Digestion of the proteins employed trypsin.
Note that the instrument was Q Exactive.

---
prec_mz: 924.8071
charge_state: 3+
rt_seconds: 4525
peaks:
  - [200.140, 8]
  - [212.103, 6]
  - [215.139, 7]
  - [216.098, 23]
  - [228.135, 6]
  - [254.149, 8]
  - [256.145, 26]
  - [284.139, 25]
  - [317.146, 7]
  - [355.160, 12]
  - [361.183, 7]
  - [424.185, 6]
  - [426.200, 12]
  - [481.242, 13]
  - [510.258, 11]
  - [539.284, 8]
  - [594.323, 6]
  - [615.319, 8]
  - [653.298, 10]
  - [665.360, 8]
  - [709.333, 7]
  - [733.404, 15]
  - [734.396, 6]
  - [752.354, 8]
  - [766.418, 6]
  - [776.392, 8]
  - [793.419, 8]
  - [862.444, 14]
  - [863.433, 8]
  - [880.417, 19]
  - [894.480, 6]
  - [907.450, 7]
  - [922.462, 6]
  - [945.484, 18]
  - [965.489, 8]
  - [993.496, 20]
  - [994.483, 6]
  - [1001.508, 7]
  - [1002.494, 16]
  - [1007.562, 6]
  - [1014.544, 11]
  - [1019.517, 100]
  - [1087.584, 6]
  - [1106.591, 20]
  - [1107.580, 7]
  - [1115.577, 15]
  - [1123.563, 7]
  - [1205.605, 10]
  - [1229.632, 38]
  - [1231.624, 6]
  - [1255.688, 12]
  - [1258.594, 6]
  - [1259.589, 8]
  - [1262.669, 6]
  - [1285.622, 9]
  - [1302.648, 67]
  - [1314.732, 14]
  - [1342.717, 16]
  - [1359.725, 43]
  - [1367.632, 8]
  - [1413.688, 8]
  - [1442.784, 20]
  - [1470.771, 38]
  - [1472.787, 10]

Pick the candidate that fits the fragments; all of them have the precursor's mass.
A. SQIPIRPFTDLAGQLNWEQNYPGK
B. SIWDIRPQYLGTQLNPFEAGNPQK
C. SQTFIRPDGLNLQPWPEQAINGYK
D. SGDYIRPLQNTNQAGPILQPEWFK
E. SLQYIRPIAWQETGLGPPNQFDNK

Answer: C, SQTFIRPDGLNLQPWPEQAINGYK. Counting the matched b and y ions gives 1 for A, 4 for B, 19 for C, 0 for D and 0 for E.

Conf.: confident, 99%
Fragment assignments: 200.140 -> internal-LN-CO, 216.098 -> b2, 228.135 -> internal-LN, 256.145 -> internal-PW-CO, 284.139 -> internal-PW, 317.146 -> b3, 355.160 -> internal-PEQ, 426.200 -> internal-PEQA, 481.242 -> y4, 510.258 -> y9²⁺, 539.284 -> internal-PEQAI, 594.323 -> y5, 615.319 -> b11²⁺, 665.360 -> y6, 709.333 -> internal-PWPEQA, 733.404 -> b6, 776.392 -> y7-NH3, 793.419 -> y7, 922.462 -> y8, 945.484 -> b8, 1001.508 -> y9-H2O, 1002.494 -> b9, 1019.517 -> y9, 1087.584 -> a10, 1115.577 -> b10, 1205.605 -> y10, 1229.632 -> b11, 1285.622 -> y11-NH3, 1302.648 -> y11, 1342.717 -> b12, 1413.688 -> y12-NH3, 1442.784 -> a13, 1470.771 -> b13